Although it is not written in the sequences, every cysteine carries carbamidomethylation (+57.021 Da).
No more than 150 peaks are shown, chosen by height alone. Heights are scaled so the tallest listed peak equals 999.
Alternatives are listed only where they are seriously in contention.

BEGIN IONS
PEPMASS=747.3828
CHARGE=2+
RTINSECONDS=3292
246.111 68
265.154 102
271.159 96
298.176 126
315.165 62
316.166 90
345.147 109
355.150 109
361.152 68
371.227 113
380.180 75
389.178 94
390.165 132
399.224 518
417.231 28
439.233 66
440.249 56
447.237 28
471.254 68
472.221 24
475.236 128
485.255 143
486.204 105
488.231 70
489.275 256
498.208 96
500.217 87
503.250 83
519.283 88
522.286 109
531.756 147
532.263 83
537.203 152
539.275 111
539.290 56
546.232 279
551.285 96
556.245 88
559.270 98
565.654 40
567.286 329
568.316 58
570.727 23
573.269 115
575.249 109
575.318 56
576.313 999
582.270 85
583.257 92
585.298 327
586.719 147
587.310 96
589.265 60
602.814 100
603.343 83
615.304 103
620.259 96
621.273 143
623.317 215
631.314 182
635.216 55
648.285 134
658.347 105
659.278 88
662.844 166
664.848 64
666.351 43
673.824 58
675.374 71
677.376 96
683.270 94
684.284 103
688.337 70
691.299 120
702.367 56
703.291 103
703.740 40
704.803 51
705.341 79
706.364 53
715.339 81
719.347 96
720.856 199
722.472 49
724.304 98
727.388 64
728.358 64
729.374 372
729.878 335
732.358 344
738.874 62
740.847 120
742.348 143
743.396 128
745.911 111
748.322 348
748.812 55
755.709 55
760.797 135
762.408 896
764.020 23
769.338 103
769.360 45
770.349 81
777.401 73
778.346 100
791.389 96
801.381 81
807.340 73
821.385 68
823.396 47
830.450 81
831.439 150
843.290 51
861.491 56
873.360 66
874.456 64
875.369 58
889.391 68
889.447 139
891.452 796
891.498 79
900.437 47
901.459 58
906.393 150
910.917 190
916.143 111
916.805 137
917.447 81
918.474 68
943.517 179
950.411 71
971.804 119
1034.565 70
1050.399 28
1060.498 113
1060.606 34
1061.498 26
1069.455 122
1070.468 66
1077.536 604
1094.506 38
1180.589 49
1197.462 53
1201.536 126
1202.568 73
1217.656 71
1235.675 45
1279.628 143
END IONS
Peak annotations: {"576.313": "y5", "762.408": "y7", "891.452": "y8", "1077.536": "y9", "399.224": "b4-H2O", "732.358": "b6", "585.298": "b5-H2O", "489.275": "y4", "631.314": "y11-H2O 2+", "1279.628": "y11", "298.176": "b3-H2O", "1060.498": "y9-NH3", "539.275": "y9 2+", "658.347": "y6-NH3", "801.381": "b7-H2O", "675.374": "y6", "918.474": "b8", "315.165": "internal SIN", "738.874": "prec-NH3 2+", "900.437": "b8-H2O", "417.231": "b4", "1061.498": "y9-NH3 iso1"}
Putative IDs:
1. LTTTWESVSSINR [near certain, 99%]
Molecular formula: C64H104N18O23
Theoretical neutral mass: 1492.7522 Da
Precursor mass error: -0.8 ppm
Matched intensity: 32%
Protein: Proprotein convertase, P (Fjoh_0798, A5FLU4)
Residues: 505-517
Species: Flavobacterium johnsoniae
Residues the ladder does not order: L1-T2, S10-R13

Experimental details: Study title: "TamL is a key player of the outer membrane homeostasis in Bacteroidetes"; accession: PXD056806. Sample source (organism): Flavobacterium johnsoniae. The protease here was trypsin. The instrument was timsTOF Pro.